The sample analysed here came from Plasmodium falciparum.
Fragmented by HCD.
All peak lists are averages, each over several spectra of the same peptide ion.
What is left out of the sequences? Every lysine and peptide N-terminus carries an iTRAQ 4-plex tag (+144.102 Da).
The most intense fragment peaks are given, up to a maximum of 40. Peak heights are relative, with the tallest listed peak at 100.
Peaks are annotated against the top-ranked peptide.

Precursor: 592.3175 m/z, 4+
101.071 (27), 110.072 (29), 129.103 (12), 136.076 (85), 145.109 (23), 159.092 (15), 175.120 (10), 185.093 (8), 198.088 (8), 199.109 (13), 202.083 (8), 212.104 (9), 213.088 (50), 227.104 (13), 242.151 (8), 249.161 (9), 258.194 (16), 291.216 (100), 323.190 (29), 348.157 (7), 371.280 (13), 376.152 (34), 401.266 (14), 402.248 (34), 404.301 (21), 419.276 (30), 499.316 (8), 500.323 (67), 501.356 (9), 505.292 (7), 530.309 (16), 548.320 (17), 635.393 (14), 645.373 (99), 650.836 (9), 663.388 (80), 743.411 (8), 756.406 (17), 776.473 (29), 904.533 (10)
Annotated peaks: 291.216 is y1 +K; 419.276 is y2 +Q; 548.320 is y3 +E; 645.373 is y4 +P; 323.190 is y4(2+); 258.194 is b1 +L; 371.280 is b2 +I; 500.323 is b3 +E; 663.388 is b4 +Y; 776.473 is b5 +I; 904.533 is b6 +Q; 401.266 is y2-H2O; 402.248 is y2-NH3; 530.309 is y3-H2O; 756.406 is y5-NH3; 635.393 is a4; 185.093 is PD-CO internal; 199.109 is PE-CO internal; 202.083 is SN internal; 212.104 is NP internal; 213.088 is PD internal; 227.104 is PE internal; 242.151 is IQ internal; 376.152 is PDY internal; 101.071 is imm(Q); 136.076 is imm(Y); 145.109 is tag ion
Peptide: LIEYIQSNPDYIQPEQK [0.99]
Bonds covered: 10 of 16
Stretches of unproven order: S7-Q13